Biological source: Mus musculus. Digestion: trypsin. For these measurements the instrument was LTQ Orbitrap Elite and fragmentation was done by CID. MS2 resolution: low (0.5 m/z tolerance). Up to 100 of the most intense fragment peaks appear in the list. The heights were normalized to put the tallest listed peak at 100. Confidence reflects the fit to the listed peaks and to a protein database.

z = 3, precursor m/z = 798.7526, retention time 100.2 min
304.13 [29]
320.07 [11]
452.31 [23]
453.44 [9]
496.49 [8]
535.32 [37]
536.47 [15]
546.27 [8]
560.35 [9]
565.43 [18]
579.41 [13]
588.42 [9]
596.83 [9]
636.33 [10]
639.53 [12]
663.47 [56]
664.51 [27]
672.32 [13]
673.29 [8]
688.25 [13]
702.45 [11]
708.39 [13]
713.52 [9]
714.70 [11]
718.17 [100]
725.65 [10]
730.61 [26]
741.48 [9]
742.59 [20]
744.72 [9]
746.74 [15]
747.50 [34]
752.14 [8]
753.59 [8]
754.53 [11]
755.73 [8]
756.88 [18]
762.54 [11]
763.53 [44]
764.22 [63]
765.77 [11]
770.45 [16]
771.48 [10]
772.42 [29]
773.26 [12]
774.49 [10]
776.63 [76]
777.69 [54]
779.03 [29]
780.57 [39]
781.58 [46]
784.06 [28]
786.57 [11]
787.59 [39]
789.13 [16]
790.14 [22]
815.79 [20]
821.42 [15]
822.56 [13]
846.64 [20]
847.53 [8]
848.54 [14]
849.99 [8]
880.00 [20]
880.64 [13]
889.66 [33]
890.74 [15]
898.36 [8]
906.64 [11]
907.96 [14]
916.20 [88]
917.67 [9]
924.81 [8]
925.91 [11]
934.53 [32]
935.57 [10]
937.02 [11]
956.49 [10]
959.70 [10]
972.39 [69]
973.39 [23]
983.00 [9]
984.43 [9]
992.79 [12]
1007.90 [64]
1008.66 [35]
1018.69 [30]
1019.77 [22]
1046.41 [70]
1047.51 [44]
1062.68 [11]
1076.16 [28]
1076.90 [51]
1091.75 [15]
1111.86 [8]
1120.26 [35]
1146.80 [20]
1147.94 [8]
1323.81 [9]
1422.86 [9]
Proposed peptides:
#1 (cam)-VSHALAEGLGVIAC(cam)IGEKLDER	50%
#2 VSH(cam)ALAEGLGVIAC(cam)IGEKLDER	20%
#3 none of these	30%
Precursor neutral mass: 2393.236 Da
Peak identities for the first candidate: 304.13 y2, 452.31 b4, 453.44 b4 13C, 546.27 b11^2+, 565.43 b5, 636.33 b6, 718.17 b14^2+ or y20^3+, 730.61 y13^2+, 772.42 y6-NH3, 773.26 y6-NH3 13C, 815.79 y15^2+, 880.00 y16^2+, 959.70 y8, 972.39 y18^2+, 1007.90 y19^2+, 1046.41 b20^2+, 1076.16 y20^2+, 1091.75 b11